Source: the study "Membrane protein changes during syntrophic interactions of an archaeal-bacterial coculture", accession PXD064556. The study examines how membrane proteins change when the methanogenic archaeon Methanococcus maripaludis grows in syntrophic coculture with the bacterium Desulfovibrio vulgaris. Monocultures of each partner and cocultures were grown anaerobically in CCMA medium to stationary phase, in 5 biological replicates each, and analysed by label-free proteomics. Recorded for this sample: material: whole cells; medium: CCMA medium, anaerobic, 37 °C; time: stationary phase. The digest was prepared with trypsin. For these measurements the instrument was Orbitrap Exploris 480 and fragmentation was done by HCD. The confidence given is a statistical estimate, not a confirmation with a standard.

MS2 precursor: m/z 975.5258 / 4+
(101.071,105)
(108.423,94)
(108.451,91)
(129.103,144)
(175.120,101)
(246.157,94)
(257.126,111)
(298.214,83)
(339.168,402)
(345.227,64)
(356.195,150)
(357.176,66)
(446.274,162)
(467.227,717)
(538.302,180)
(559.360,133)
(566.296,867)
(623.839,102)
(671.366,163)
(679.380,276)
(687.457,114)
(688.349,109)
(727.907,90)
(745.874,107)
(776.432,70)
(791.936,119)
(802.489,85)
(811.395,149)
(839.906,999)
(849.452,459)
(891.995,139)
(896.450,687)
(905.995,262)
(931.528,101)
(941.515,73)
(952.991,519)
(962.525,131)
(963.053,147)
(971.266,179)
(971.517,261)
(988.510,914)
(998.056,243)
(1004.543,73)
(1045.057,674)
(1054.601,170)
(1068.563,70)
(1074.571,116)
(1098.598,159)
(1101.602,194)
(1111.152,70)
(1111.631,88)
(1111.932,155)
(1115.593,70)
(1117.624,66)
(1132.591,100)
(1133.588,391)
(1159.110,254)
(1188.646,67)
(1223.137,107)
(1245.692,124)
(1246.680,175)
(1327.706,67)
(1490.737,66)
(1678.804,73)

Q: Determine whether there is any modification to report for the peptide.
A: Yes, the following: cyclisation to pyroglutamate on the N-terminus.

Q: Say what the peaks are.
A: 101.071 -> immonium Q, 175.120 -> y1, 246.157 -> y2, 257.126 -> int QQ, 298.214 -> int IIA, 339.168 -> b3, 345.227 -> y3, 356.195 -> int VQQ, 446.274 -> y4, 467.227 -> b4, 538.302 -> a5, 559.360 -> y5, 566.296 -> b5, 623.839 -> y11^2, 671.366 -> b11^2, 679.380 -> b6, 687.457 -> y6, 727.907 -> b12^2, 745.874 -> y13^2, 791.936 -> b13^2, 802.489 -> y7, 811.395 -> y14^2, 839.906 -> y15^2, 849.452 -> b14^2, 896.450 -> y16^2, 905.995 -> b15^2, 931.528 -> y8, 952.991 -> y17^2, 971.266 -> precursor-NH3^4, 971.517 -> precursor-NH3^4 iso1, 988.510 -> y18^2, 998.056 -> b17^2, 1045.057 -> y19^2, 1054.601 -> b18^2, 1098.598 -> b9, 1101.602 -> y20^2, 1111.932 -> y29^3, 1133.588 -> y10, 1159.110 -> y21^2, 1223.137 -> y22^2, 1246.680 -> y11, 1490.737 -> y13, 1678.804 -> y15

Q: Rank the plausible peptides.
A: [Gln->pyro-Glu]-QVQQVLQKYKDLQDIIAILGMDELSDEDKLTVAR, almost certain

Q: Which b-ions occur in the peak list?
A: b3, b4, b5, b6, b9, b11, b12, b13, b14, b15, b17 and b18.

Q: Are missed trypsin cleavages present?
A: 3 altogether: after K8, K10 and K29.